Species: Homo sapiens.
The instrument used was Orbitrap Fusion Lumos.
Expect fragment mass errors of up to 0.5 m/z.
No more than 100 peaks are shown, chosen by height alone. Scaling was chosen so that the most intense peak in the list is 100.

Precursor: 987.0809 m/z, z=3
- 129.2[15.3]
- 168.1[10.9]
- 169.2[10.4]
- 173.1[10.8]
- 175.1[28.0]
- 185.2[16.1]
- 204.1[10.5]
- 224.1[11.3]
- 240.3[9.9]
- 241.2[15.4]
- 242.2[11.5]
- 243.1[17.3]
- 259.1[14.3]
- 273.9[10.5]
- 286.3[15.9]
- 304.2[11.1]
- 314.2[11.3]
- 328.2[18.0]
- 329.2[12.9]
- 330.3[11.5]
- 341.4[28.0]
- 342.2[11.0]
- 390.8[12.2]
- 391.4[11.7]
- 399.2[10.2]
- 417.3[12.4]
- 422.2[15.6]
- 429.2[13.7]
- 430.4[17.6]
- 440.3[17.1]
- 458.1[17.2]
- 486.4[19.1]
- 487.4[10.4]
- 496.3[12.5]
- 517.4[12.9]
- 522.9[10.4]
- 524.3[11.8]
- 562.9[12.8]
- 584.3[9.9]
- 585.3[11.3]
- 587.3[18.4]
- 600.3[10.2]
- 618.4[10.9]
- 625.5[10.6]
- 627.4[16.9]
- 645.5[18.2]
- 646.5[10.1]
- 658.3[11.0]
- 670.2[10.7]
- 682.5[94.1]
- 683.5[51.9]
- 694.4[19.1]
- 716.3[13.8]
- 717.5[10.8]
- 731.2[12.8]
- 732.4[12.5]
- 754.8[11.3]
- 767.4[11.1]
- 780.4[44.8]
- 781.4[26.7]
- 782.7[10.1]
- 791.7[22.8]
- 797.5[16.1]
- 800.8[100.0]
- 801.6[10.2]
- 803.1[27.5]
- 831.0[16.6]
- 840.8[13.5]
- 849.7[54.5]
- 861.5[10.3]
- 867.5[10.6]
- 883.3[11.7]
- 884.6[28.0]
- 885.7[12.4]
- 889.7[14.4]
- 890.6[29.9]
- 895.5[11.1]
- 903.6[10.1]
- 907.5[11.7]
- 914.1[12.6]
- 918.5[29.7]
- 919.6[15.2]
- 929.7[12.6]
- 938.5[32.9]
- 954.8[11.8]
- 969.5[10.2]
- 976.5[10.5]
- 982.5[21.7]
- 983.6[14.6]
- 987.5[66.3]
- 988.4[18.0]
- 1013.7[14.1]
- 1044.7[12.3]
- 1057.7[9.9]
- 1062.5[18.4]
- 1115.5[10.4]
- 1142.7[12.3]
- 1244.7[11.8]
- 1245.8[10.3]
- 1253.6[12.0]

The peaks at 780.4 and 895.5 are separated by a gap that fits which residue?
Between the peaks lies a gap of 115.1, matching aspartate (D), for which the residue mass is 115.0.

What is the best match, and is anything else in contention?
TALETESQDSAEPSGSEEESDPVS(+79.97)LER, probability 99%

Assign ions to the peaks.
173.1 b2 | 175.1 y1 | 286.3 b3 | 304.2 y2 | 417.3 y3 | 584.3 y4 | 645.5 b6 | 646.5 b6 iso1 | 682.5 y6-H3PO4 | 732.4 b7 | 780.4 y6 | 781.4 y6 iso1 | 797.5 y7-H3PO4 | 800.8 y14 2+ | 849.7 y15 2+ | 895.5 y7 | 914.1 y16 2+ | 982.5 y8 | 983.6 y8 iso1 | 1062.5 b10 | 1115.5 b11-H2O | 1142.7 y10-H3PO4